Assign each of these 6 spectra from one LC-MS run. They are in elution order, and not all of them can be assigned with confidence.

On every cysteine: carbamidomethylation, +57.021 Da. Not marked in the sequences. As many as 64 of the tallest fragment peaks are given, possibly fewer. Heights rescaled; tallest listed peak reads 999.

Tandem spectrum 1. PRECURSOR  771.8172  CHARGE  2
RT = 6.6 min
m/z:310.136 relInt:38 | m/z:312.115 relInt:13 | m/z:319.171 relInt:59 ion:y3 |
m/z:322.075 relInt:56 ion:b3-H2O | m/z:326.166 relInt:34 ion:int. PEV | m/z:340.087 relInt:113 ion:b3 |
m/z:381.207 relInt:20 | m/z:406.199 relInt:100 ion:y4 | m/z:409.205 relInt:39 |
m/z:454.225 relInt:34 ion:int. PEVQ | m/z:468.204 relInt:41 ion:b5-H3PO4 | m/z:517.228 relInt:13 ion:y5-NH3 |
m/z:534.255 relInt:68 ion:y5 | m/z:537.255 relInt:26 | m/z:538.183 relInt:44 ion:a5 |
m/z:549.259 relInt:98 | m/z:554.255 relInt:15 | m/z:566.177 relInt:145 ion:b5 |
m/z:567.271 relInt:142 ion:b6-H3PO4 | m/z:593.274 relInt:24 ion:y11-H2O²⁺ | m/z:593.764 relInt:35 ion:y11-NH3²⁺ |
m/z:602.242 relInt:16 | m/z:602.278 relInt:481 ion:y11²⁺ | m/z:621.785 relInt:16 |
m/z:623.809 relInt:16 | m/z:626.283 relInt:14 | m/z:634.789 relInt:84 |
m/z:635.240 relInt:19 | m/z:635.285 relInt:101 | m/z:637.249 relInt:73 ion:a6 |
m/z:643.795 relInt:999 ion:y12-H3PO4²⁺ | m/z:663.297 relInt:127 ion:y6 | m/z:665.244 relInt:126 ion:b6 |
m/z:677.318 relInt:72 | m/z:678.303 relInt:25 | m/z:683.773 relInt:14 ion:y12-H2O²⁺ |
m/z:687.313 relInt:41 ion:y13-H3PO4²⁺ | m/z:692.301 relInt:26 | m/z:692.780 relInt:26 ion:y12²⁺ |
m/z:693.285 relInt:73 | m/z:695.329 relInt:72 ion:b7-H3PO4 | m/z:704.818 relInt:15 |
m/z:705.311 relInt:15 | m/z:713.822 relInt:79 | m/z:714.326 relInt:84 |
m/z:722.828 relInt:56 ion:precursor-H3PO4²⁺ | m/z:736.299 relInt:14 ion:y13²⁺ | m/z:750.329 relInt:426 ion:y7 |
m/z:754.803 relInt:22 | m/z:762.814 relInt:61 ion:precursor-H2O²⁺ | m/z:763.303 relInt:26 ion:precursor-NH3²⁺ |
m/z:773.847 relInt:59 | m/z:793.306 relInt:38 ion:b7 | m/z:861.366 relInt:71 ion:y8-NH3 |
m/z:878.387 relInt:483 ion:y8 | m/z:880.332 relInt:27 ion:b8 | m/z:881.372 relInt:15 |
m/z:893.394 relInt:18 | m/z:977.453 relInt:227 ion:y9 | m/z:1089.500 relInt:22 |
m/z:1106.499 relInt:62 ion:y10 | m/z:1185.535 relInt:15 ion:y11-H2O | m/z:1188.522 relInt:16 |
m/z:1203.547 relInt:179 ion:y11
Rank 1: AST[Phospho]PEVQSEQSSGR
Est. probability: 98%

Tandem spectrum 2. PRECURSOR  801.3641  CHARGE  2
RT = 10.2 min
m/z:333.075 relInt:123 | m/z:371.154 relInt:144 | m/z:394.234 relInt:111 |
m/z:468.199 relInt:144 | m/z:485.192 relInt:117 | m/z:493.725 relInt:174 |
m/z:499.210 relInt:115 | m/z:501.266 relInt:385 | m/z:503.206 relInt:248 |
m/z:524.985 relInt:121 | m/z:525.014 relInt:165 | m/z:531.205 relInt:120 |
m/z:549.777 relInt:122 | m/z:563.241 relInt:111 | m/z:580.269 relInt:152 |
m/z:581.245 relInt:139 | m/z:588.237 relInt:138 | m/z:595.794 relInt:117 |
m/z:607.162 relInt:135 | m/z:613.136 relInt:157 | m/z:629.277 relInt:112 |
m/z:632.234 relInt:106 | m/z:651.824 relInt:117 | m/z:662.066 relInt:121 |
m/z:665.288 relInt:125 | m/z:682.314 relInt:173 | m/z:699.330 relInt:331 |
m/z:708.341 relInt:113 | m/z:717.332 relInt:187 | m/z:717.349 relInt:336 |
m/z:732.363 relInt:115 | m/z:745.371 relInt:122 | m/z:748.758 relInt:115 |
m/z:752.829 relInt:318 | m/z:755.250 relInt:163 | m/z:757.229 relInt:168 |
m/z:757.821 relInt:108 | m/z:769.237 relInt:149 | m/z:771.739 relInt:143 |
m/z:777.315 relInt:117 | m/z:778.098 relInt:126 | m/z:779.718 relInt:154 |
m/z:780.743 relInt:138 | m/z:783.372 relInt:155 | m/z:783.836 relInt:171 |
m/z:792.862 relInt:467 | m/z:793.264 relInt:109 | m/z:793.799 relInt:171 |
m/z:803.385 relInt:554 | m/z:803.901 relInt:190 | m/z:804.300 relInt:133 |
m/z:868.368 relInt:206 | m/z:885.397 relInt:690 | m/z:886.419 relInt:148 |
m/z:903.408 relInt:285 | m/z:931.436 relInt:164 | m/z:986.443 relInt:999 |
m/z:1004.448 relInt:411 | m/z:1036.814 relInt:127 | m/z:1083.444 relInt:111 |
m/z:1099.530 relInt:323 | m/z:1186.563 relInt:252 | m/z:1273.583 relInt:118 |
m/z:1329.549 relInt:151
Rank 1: not identified

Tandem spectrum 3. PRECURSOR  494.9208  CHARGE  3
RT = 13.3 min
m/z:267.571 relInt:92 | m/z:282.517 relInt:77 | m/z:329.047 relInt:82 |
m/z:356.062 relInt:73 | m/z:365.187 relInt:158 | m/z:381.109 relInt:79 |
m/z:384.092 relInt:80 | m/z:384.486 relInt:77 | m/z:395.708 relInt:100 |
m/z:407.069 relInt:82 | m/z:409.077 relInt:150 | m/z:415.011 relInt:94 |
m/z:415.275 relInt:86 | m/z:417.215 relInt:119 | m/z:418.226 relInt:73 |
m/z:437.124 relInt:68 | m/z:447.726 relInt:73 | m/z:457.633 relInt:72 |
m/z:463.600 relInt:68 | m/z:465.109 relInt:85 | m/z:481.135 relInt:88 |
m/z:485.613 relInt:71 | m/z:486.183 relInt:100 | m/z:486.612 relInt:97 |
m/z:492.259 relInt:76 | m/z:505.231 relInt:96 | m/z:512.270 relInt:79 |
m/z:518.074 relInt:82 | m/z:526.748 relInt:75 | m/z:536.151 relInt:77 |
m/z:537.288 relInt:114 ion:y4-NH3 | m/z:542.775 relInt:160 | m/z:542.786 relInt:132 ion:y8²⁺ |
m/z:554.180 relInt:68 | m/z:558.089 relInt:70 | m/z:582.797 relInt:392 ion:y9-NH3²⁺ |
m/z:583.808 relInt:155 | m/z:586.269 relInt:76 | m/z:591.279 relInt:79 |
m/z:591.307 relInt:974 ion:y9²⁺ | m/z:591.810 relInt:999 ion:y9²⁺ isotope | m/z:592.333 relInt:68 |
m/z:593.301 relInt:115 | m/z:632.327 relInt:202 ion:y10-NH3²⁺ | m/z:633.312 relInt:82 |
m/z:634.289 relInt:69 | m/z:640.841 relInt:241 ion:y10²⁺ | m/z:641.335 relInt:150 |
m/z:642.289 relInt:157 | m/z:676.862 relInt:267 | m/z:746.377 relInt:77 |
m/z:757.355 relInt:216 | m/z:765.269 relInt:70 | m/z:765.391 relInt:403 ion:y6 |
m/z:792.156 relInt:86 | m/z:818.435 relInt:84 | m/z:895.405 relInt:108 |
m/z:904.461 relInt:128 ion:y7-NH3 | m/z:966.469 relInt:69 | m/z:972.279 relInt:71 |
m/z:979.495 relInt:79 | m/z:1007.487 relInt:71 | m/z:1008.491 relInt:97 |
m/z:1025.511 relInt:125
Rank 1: MAVPYRPNEHLR
Est. probability: 70%

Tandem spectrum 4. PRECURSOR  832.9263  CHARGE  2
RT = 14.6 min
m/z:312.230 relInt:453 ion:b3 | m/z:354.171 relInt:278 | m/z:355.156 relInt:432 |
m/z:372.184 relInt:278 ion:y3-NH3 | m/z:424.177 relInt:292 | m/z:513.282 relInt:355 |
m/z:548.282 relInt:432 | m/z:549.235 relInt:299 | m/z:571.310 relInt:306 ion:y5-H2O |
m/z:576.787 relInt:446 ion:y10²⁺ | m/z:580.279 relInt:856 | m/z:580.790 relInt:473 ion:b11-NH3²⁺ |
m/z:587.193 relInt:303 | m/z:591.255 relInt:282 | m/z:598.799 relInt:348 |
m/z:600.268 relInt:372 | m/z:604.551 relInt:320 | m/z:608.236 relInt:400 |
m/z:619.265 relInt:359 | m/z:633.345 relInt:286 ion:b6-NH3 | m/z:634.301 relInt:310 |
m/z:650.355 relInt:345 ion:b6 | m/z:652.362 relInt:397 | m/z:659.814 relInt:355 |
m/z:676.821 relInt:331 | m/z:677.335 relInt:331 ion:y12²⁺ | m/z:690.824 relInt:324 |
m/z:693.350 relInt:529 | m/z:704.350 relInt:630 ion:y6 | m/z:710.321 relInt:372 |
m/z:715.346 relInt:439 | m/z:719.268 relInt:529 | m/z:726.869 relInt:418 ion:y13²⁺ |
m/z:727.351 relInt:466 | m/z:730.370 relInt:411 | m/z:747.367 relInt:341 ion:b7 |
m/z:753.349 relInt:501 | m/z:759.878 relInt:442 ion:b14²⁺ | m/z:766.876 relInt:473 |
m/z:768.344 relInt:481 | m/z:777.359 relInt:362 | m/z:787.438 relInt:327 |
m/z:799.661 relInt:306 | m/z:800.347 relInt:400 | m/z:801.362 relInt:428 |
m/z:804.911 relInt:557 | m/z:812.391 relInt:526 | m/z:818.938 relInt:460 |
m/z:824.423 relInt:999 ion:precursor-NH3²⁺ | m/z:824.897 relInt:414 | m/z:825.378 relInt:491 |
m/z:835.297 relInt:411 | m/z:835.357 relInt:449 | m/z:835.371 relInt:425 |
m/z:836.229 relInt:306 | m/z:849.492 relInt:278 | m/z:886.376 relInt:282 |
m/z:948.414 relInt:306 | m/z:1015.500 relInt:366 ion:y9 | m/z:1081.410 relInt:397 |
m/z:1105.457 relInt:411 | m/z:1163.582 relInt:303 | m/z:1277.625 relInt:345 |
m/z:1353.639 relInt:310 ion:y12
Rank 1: VIVSNHN[Ammonia-loss]LTDTVQNK
Est. probability: 35%
Runners-up: VIVSNHNLTDTVQN[Ammonia-loss]K, 5%
The site of the modification is ambiguous.

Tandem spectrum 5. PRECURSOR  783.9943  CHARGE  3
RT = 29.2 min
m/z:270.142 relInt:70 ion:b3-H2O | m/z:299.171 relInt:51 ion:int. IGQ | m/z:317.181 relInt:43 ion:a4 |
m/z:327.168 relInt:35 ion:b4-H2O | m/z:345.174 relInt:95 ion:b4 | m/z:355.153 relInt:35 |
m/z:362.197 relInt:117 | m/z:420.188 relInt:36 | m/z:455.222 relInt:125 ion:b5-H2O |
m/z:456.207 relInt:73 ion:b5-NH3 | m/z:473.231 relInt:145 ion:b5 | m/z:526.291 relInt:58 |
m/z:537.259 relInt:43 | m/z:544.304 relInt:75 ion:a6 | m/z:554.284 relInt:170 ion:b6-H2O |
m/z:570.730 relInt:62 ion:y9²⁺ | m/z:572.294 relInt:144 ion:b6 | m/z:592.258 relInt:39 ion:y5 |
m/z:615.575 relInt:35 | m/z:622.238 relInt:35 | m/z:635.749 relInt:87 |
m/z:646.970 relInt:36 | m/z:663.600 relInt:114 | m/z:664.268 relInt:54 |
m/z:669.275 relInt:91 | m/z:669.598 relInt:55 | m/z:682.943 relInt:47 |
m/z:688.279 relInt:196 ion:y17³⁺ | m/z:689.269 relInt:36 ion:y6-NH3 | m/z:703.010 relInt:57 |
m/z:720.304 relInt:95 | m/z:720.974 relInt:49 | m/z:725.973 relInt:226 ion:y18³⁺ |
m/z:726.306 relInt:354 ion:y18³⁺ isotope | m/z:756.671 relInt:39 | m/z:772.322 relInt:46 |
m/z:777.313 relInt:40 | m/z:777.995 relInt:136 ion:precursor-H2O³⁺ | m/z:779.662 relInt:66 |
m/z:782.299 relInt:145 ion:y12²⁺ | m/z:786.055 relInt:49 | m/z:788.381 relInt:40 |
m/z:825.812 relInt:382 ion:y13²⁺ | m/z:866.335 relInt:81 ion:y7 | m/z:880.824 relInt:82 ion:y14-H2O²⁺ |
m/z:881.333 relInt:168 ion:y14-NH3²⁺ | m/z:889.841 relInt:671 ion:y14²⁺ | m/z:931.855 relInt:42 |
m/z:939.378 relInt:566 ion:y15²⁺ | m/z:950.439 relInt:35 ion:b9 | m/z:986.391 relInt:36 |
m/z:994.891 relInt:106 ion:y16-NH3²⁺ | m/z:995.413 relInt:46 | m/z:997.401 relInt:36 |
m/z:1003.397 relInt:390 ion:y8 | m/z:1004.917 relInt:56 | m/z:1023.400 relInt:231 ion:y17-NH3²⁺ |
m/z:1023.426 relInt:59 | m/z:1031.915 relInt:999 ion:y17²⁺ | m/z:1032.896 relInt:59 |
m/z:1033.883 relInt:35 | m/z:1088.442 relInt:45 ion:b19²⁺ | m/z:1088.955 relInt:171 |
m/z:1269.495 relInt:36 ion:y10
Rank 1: SSIGQVQSYMEHHCNNSTDR
Est. probability: 99%

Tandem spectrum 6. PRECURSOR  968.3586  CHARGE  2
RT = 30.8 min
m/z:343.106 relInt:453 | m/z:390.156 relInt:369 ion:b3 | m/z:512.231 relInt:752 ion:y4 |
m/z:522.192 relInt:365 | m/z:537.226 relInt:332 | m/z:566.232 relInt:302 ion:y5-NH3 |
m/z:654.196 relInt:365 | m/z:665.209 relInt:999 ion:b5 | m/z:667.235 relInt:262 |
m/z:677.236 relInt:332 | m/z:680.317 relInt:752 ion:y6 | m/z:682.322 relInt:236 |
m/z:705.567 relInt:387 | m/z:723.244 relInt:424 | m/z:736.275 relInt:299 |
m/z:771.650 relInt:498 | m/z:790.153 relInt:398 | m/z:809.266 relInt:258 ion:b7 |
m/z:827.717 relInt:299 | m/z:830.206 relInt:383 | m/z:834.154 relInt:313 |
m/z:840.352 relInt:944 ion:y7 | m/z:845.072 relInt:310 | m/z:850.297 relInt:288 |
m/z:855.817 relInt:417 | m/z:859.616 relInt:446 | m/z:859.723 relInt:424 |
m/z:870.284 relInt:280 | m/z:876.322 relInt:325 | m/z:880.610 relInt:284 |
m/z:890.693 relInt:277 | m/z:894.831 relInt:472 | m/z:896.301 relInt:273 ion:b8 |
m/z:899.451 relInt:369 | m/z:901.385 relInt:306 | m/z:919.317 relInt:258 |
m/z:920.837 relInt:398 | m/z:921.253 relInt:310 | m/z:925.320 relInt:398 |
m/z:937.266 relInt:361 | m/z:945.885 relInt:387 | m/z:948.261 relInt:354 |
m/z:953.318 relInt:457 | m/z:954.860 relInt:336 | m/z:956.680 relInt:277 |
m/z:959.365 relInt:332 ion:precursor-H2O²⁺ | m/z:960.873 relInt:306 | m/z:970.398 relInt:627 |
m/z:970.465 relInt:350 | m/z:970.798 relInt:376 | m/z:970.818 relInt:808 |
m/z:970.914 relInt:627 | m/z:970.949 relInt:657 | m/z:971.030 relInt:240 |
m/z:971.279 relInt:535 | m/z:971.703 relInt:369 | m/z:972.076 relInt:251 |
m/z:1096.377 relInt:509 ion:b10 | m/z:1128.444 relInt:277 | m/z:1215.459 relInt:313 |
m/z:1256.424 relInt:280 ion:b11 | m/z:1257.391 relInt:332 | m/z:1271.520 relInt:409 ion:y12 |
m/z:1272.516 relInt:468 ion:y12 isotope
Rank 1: PEYCDGSSAECPADSYK
Est. probability: 85%

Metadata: Experimental condition: organism: Macaca fascicularis; material: sperm. Proteolysis was carried out with trypsin. Acquired on timsTOF Pro.